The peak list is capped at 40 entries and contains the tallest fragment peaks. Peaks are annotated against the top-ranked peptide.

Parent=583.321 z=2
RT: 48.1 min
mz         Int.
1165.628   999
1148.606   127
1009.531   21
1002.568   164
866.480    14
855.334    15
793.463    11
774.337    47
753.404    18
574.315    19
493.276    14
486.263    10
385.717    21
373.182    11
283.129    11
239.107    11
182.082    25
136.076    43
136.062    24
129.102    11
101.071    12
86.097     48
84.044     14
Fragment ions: 1165.628: p | 86.097: Imm-L/I | 136.076: Imm-Y | 182.082: y1 | 1009.531: y8 | 385.717: b6(2+) | 574.315: p-18(2+) | 753.404: b6-17 | 84.044: Imm-E-18 | 866.480: b7-17 | 101.071: Imm-Q | 793.463: y6 | 283.129: y2 | 373.182: b3 | 486.263: b4
Call: RSEIQRLTY (fairly confident, 90%)
Elemental formula: C50H84N16O16
Theoretical neutral mass: 1164.6251 Da
Bond coverage: 6 of 8
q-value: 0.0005
From protein: NFX1-type zinc finger-containing protein 1 (ZNFX1, Q9P2E3)
Position in protein: 1757-1765
Organism: Homo sapiens
Neutral mass: 1164.627 Da
Order not fixed by the main ion series: S2-E3, Q5-R6

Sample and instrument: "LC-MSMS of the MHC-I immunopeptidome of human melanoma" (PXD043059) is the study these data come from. Derived from Homo sapiens. Sample conditions: extract: MHC class I immunoprecipitated peptides. No protease was added before measurement. The mass spectrometer was orbitrap.